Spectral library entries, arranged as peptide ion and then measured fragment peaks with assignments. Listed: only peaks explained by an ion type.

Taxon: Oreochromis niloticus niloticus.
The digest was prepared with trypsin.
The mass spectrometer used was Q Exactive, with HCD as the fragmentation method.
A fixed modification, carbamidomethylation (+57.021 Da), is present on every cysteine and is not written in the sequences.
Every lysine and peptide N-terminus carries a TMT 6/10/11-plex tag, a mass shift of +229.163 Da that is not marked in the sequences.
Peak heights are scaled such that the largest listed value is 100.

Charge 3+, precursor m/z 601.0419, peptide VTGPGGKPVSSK
230.1697	100	cleaved tag
301.2431	26	a_1
329.2380	26	b_1
376.2749	10	y_1
430.2856	12	b_2
463.3073	8	y_2
487.3069	15	b_3
528.3337	22	b_7++
550.3393	19	y_3
552.3617	3	y_6++
580.8719	3	y_7++
581.3731	3	y_7++ isotope
595.0385	5	precursor-H2O+++
626.3904	6	b_9++
641.3804	3	b_5
649.4112	5	y_4
657.9106	13	y_9++
669.9089	3	b_10++
686.4214	16	y_10++
698.4012	3	b_6
736.9453	27	y_11++
746.4599	39	y_5
Probability: 99%